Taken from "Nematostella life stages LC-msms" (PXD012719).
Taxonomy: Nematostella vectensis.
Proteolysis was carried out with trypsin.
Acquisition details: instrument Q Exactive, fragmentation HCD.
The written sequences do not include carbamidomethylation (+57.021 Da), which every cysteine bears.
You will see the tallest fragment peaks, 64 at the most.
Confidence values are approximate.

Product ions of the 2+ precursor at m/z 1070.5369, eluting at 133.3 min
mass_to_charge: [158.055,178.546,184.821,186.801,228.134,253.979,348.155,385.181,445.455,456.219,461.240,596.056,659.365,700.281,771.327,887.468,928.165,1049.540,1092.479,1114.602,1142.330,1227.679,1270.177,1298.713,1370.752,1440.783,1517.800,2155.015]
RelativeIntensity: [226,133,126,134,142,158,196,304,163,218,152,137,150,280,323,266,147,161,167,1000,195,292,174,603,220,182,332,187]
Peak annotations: 158.055: b1, 228.134: internal IN, 385.181: b3, 456.219: b4, 700.281: b6, 771.327: b7, 887.468: y8, 1114.602: y11, 1227.679: y12, 1298.713: y13, 1440.783: y15
Likeliest peptide: (carb)-NINADEAAALGAVYQAAHLGK (40%)
Neutral mass: 2139.059 Da